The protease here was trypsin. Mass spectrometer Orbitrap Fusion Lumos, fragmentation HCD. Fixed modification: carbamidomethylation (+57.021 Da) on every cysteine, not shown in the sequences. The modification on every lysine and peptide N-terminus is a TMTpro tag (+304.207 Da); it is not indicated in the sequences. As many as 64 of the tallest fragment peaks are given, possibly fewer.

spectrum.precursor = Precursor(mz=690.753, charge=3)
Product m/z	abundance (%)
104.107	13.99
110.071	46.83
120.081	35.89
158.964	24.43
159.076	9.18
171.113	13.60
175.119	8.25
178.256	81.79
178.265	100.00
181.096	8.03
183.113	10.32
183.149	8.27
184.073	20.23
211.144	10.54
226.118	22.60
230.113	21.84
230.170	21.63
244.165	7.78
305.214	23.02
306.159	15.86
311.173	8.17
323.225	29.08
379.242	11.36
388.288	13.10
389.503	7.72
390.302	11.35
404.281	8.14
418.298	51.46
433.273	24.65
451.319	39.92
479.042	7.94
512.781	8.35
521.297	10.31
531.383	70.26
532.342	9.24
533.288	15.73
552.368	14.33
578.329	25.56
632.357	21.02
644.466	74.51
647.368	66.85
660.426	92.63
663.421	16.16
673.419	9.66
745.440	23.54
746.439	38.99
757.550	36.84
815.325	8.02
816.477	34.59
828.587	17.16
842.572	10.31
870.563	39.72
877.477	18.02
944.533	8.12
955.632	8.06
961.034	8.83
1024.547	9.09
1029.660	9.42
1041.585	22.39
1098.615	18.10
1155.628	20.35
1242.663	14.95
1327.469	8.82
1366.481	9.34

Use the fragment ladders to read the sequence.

The precursor ion (m/z 690.753, charge 3+) has a neutral mass of 2069.237 Da.

y series, reading in from the C-terminus, initial value water plus a proton (19.018):
y1 175.119: +156.101 = R
y2 306.159: +131.040 = M
y4 533.288: +227.129 = possibly A + R, or L/I + N, or Q + V (order not shown)
y5 632.357: +99.069 = V
y6 745.440: +113.083 = L/I
y7 816.477: +71.037 = A
y8 944.533: +128.056 = Q
y9 1041.585: +97.052 = P
y10 1098.615: +57.030 = G
y11 1155.628: +57.013 = G
y12 1242.663: +87.035 = S
Step from the final y ion to the whole peptide (MH+): 827.58 = a gap, not read here

b ions: N-terminus first, starting mass one proton (1.007):
b1 418.298: +417.291 = L/I with the terminal +304.21
b2 531.383: +113.085 = L/I
b3 644.466: +113.083 = L/I
b4 757.550: +113.084 = L/I
b5 828.587: +71.037 = A
b ion 1029.660: +201.073 = possibly N + S (order not shown)

Result: LLLLASGGPQALV<227.129>MR, incomplete where a mass is shown. I and L are not distinguished.

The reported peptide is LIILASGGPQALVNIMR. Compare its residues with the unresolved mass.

The gap of 227.129 is NI, calculated 227.127.
The whole peptide comes to 2069.236 Da, against 2069.237 measured.

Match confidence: 99%
Peaks accounted for: 175.119 -> y(1) | 306.159 -> y(2) | 533.288 -> y(4) | 632.357 -> y(5) | 745.440 -> y(6) | 816.477 -> y(7) | 944.533 -> y(8) | 1041.585 -> y(9) | 521.297 -> y(9)++ | 1098.615 -> y(10) | 1155.628 -> y(11) | 1242.663 -> y(12) | 418.298 -> b(1) | 531.383 -> b(2) | 644.466 -> b(3) | 757.550 -> b(4) | 828.587 -> b(5) | 1029.660 -> b(8) | 512.781 -> y(9)-NH3++ | 390.302 -> a(1) | 305.214 -> tag ion